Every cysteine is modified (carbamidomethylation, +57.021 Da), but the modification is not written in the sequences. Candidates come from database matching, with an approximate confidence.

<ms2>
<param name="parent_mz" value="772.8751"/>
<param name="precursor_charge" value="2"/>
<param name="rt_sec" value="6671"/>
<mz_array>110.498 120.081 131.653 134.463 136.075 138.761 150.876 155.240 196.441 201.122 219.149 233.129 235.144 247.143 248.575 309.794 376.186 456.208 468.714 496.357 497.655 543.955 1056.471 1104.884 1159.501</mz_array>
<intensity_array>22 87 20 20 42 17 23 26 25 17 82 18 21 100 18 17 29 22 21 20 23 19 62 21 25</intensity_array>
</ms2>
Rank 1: FVELPYQYGWDK
Match confidence: good, 90%
Molecular formula: C76H101N15O20; Calculated monoisotopic mass: 1543.7347 Da; Error: +0.6 ppm; Share of listed intensity explained: 50%; Cleavages seen: 3 of 11; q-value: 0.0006; Taxon: Sparus aurata; Measured neutral mass: 1543.736 Da
Explained peaks: immonium F = 120.081 | immonium Y = 136.075 | a2 = 219.149 | b2 = 247.143 | b3 = 376.186 | y8 = 1056.471

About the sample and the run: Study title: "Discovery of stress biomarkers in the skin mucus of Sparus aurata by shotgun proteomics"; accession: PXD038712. Sample: Sparus aurata. Digestion protease: trypsin. Acquired on Q Exactive.